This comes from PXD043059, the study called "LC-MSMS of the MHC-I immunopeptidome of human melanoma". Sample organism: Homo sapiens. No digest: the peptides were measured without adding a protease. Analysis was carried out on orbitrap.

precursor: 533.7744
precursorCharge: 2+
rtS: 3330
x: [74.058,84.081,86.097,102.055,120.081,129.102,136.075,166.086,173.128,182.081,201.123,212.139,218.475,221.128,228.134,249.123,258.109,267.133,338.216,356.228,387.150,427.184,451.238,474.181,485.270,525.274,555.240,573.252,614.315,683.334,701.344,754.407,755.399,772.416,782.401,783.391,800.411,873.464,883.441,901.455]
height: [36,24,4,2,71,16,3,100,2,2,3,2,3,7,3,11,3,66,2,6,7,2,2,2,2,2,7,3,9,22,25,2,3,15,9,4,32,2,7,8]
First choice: KVQEESVTF - 99%
Modified residues: none
Theoretical neutral mass: 1065.5342 Da
Intensity explained: 83%
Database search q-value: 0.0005
Source protein: Cell cycle checkpoint protein RAD1 (RAD1, O60671)
Position in protein: 74-82
Species: Homo sapiens
Measured neutral mass: 1065.534 Da
Order not shown by the fragments: K1-Q3
Matched peaks:
m/z 166.086: y1
m/z 267.133: y2
m/z 356.228: b3
m/z 485.270: b4
m/z 614.315: b5
m/z 701.344: b6
m/z 800.411: b7
m/z 901.455: b8
m/z 451.238: b8++
m/z 249.123: y2-H2O
m/z 338.216: b3-H2O
m/z 683.334: b6-H2O
m/z 782.401: b7-H2O
m/z 783.391: b7-NH3
m/z 883.441: b8-H2O
m/z 772.416: a7
m/z 873.464: a8
m/z 173.128: VT-CO internal
m/z 201.123: VT internal
m/z 228.134: VQ internal
m/z 258.109: QE internal
m/z 387.150: QEE internal
m/z 474.181: QEES internal
m/z 84.081: immonium K-NH3
m/z 102.055: immonium E
m/z 120.081: immonium F